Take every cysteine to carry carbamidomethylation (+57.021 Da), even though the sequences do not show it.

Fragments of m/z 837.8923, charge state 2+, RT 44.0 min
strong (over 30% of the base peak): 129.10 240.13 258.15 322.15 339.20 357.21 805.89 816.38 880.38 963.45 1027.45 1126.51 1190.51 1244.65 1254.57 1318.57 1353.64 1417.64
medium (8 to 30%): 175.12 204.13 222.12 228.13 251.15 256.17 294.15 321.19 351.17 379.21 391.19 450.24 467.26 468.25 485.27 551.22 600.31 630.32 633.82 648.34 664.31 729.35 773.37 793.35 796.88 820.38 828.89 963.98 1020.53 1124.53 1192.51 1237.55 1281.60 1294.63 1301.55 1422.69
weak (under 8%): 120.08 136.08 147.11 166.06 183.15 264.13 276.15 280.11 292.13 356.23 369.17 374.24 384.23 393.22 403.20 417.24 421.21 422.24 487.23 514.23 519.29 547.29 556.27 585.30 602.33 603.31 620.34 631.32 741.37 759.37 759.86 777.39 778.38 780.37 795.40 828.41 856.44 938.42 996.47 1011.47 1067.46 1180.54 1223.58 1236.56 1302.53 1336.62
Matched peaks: 240.13 b(2)-H2O | 357.21 b(3) | 1027.45 y(8) | 1190.51 y(9) | 322.15 y(2) | 1126.51 y(9)-CH4SO | 1318.57 y(10) | 1254.57 y(10)-CH4SO | 963.45 y(8)-CH4SO | 880.38 y(7) | 1353.64 b(11) | 805.89 parent-CH4SO^2 | 816.38 y(7)-CH4SO | 339.20 b(3)-H2O | 1417.64 y(11) | 828.89 parent-H2O^2 | 228.13 int(VQ) | 664.31 y(5) | 175.12 y(1) | 1301.55 y(10)-NH3 | 793.35 y(6) | 467.26 b(4)-H2O | 551.22 y(4) | 773.37 y(12)^2 | 485.27 b(4) | 630.32 b(5)-H2O | 600.31 y(5)-CH4SO | 468.25 b(4)-NH3 | 391.19 int(VQY) | 648.34 b(5) | 729.35 y(6)-CH4SO | 514.23 y(8)^2 | 777.39 b(6)-H2O | 778.38 b(6)-NH3 | 741.37 y(12)-CH4SO^2 | 620.34 a(5) | 795.40 b(6) | 120.08 imm F | 487.23 y(4)-CH4SO | 1011.47 b(8) | 136.08 imm Y | 356.23 int(KVQ) | 292.13 int(QY) | 264.13 int(QY-CO) | 519.29 int(KVQY)
ID: EKVQYFSELNDM(ox)R (confidence 99%)
Modified residues: oxidation on M12
Precursor mass error: -1.1 ppm
Matched intensity: 66%
Backbone bonds with an ion: 11 of 12
Measured neutral mass: 1673.770 Da
Order not fixed by the main ion series: N10-D11

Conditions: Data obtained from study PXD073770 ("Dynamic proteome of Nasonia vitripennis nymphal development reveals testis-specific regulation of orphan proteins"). Source organism: Nasonia vitripennis. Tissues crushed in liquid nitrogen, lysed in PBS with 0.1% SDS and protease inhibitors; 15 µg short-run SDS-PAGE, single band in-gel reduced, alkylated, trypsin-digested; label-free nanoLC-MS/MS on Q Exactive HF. Protease: trypsin. The measurements were made on Q Exactive HF.